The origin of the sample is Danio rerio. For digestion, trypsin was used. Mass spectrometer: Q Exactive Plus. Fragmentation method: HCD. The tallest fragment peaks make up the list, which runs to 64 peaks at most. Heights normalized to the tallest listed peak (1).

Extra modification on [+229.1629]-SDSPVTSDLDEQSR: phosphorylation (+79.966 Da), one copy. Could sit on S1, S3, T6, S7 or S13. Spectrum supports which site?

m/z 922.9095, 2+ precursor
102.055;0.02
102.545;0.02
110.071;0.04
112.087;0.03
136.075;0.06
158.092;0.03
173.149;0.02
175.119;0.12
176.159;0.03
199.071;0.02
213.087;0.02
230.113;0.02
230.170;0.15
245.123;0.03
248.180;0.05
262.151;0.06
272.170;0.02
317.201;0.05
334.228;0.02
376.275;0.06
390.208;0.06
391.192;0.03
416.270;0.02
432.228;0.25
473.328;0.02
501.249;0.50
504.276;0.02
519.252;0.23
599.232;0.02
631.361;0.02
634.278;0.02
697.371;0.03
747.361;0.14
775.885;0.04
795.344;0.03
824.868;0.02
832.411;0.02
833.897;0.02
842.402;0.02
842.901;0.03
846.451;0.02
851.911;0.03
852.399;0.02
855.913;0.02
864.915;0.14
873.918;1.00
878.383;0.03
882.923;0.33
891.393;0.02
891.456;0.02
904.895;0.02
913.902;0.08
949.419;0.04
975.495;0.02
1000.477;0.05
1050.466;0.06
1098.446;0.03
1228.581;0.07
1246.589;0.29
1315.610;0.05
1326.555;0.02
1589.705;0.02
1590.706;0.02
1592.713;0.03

There is a fit between b(1) at 317.201 and b(2) at 432.228 and S3, and none between b(1) at 317.201 and b(2) at 432.228 and S1. b(5) at 795.344, y(9) at 1050.466 and y(11) at 1246.589 can be explained by S3 but not by T6. With the modification on S3 there is a fit to y(8) at 949.419, y(9) at 1050.466 and y(11) at 1246.589; with it on S7 there is not. Localized to S3: [+229.1629]-SDS[+79.9663]PVTSDLDEQSR.

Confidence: 99%
Interpreted peaks:
175.119  y(1)
262.151  y(2)
390.208  y(3)
519.252  y(4)
634.278  y(5)
747.361  y(6)
949.419  y(8)
1050.466  y(9)
1246.589  y(11)
317.201  b(1)
432.228  b(2)
795.344  b(5)
1098.446  b(8)
1326.555  b(10)
158.092  y(1)-NH3
245.123  y(2)-NH3
1315.610  y(12)-H3PO4
501.249  b(3)-H3PO4
697.371  b(5)-H3PO4
878.383  b(6)-H2O
1000.477  b(8)-H3PO4
1228.581  b(10)-H3PO4
873.918  precursor-H3PO4^2
913.902  precursor-H2O^2
102.055  Imm-E
112.087  Imm-R-NH3
230.170  tag ion